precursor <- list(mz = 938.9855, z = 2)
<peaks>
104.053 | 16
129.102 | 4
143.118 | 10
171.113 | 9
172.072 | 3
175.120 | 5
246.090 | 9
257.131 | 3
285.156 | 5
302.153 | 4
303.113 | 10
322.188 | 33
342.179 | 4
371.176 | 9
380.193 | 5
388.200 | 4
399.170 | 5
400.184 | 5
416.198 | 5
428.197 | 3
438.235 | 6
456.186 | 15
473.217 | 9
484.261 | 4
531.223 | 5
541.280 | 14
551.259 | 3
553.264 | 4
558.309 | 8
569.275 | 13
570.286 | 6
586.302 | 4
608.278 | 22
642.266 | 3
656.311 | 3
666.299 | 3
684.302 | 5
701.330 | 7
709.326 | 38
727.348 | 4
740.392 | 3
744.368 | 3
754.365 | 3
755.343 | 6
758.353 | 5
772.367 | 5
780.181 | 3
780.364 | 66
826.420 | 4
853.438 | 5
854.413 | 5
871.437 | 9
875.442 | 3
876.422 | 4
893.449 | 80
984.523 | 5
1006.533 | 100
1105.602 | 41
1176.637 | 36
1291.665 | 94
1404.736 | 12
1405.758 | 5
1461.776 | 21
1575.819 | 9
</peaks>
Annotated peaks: {"175.120": "y1 +R", "322.188": "y2 +F", "551.259": "y4 +ND", "608.278": "y5 +G", "709.326": "y6 +T", "780.364": "y7 +A", "893.449": "y8 +L", "1006.533": "y9 +I", "1105.602": "y10 +V", "1176.637": "y11 +A", "1291.665": "y12 +D", "1404.736": "y13 +I", "1461.776": "y14 +G", "1575.819": "y15 +N", "171.113": "b2 +GI", "302.153": "b3 +M", "416.198": "b4 +N", "473.217": "b5 +G", "586.302": "b6 +I", "701.330": "b7 +D", "772.367": "b8 +A", "871.437": "b9 +V", "984.523": "b10 +I", "875.442": "y8-18", "876.422": "y8-17", "399.170": "b4-17", "569.275": "b6-17", "684.302": "b7-17", "755.343": "b8-17", "854.413": "b9-17", "143.118": "a2", "388.200": "a4", "558.309": "a6", "744.368": "a8", "172.072": "internal-NG", "246.090": "internal-MN", "285.156": "internal-NGI", "303.113": "internal-MNG", "400.184": "internal-NGID", "104.053": "imm. M"}
ID: GIMNGIDAVILATGNDFR (99%)
Molecular formula: C81H133N23O26S
Calculated mass: 1875.9513 Da
Error: +2.8 ppm
Backbone bonds with an ion: 15 of 17
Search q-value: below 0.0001
Protein match: 3-hydroxy-3-methylglutaryl coenzyme A reductase (Celly_0794, F0RCE9)
Position in protein: 281-298
Taxon: Cellulophaga lytica
Precursor neutral mass: 1875.956 Da

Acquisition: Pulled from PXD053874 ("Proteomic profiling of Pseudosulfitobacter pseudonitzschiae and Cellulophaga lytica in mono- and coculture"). Species listed for the study: Cellulophaga lytica and Pseudosulfitobacter pseudonitzschiae. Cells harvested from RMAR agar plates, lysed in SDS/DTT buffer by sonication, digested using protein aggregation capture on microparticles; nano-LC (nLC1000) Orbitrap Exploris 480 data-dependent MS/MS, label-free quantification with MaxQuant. The sample: material: cells from agar colonies; medium: RMAR agar (1.2% agar). Peptides were generated by digestion with trypsin. Instrument and fragmentation method: Orbitrap Exploris 480, HCD.